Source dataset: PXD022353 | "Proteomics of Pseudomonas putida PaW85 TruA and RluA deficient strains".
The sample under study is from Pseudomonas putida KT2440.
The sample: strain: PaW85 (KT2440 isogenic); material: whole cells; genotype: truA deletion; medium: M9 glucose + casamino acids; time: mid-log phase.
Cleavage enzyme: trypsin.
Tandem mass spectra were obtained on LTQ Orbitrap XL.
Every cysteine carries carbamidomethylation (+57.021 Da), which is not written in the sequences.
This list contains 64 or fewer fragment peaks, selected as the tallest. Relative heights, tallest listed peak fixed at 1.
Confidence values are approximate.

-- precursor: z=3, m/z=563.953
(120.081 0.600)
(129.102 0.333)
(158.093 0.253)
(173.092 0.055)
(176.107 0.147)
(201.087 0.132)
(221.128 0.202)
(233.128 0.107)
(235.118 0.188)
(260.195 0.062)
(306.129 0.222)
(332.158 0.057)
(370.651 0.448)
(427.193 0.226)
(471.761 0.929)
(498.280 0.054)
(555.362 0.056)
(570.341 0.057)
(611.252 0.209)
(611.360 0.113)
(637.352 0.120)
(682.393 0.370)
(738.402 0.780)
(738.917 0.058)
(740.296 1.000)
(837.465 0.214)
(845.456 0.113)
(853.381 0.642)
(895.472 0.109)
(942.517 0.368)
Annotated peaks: y2 = 260.195; y5 = 637.352; y6 = 738.402; y7 = 837.465; b5 = 611.252; b5^2 = 306.129; b6 = 740.296; b6^2 = 370.651; b7 = 853.381; b7^2 = 427.193; y1-18 = 129.102; imm(F) = 120.081
Suggested sequence: RHDSDELVTTFELK [90%]
Intensity explained: 59% | Bonds covered: 6 of 13 | Protein: Aconitate hydratase B (acnB, Q88KF1) | Location: 318-331 | Protein's organism: Pseudomonas putida | Observed mass: 1688.837 Da | Residues whose order the peaks leave open: R1-D5, T10-E12, L13-K14